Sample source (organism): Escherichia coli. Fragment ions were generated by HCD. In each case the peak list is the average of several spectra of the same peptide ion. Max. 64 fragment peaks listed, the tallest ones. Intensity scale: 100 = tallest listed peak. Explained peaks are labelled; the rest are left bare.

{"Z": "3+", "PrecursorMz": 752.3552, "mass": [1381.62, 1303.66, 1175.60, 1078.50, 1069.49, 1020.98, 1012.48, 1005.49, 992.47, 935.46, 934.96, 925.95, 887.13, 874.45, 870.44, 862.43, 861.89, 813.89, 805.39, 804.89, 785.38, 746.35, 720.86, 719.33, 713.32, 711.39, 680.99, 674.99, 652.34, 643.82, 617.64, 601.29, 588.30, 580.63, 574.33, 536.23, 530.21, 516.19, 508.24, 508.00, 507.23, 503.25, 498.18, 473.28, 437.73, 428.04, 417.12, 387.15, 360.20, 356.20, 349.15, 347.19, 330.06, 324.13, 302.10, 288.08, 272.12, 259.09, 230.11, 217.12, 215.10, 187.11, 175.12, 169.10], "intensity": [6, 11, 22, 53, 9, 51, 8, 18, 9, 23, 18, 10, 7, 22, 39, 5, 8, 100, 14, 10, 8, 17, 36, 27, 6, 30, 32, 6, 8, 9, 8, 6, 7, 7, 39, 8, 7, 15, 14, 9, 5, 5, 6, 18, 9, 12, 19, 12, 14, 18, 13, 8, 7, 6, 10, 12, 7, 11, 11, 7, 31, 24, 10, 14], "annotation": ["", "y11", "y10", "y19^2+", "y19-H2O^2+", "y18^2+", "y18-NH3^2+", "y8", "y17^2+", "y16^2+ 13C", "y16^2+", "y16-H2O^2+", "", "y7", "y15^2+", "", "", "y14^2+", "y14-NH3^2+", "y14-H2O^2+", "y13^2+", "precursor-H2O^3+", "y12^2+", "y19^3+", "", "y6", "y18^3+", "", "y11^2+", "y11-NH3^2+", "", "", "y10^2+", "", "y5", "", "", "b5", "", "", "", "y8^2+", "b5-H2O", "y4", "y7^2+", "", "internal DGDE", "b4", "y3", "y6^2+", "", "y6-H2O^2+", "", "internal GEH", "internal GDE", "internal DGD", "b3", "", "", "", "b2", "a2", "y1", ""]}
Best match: VDGDEIGEHQGLMYHTLGQR (0.99)
Mods: none
Matched intensity: 83%
Backbone bonds with an ion: 17 of 19
Protein match: tRNA-specific 2-thiouridylase MnmA (mnmA, P25745)
Order not shown by the fragments: G11-L12, G18-Q19